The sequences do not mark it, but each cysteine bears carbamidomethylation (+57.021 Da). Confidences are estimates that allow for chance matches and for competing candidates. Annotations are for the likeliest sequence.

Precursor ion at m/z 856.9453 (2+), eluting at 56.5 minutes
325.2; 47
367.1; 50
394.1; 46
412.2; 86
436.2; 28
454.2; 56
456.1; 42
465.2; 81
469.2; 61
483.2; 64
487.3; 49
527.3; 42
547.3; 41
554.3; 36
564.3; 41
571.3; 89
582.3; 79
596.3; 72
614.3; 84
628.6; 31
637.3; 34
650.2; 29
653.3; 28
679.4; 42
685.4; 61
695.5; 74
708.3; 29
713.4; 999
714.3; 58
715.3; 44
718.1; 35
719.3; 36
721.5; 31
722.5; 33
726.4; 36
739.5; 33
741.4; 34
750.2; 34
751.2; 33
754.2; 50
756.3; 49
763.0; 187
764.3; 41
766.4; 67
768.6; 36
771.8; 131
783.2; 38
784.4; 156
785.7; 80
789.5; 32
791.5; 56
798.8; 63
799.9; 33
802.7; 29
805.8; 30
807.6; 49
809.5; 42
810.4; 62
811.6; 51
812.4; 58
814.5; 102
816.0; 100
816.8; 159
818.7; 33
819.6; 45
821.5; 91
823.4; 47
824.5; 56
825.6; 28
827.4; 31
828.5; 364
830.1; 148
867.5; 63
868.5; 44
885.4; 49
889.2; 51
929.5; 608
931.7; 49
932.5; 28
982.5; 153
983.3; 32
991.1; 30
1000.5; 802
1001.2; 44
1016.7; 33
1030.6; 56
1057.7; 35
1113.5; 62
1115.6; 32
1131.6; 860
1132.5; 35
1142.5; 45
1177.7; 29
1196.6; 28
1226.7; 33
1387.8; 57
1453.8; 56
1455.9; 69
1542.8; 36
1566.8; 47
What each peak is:
mz,ion
487.3,y4
828.5,y7 +DPE
929.5,y8 +T
465.2,y8^2+
1000.5,y9 +A
1131.6,y10 +M
1542.8,y14
771.8,y14^2+
454.2,b5
582.3,b6 +K
784.4,b8 +MA
885.4,b9 +T
1453.8,b14
1566.8,b15 +I
810.4,y7-H2O
1113.5,y10-H2O
763.0,y14-H2O^2+
436.2,b5-H2O
564.3,b6-H2O
766.4,b8-H2O
867.5,b9-H2O
554.3,a6
685.4,a7
713.4,y6 or b7
982.5,y9-H2O or b10-H2O
1132.5,y10 13C
Suggested sequence: GLSD(-18.01)VKMATDPENIIK
Est. probability: 70%
Other possibilities: GLS(-18.01)DVKMATDPENIIK (prob. 15%); something unlisted (prob. 15%)
Observed mass: 1711.876 Da

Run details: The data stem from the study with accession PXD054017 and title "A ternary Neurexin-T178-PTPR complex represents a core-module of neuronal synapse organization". Species listed for the study: Mus musculus and Rattus norvegicus. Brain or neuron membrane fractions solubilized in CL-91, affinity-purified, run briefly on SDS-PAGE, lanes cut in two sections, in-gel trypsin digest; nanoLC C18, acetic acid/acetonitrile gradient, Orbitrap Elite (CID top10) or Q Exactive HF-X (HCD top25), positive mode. Recorded for this sample: material: brain membrane fraction; treatment: affinity purification with anti-CAC1A; method: Orbitrap Elite, CID top10. enzyme=trypsin. The fragmentation method was CID. The fragment scans are low resolution (about ±0.5 m/z).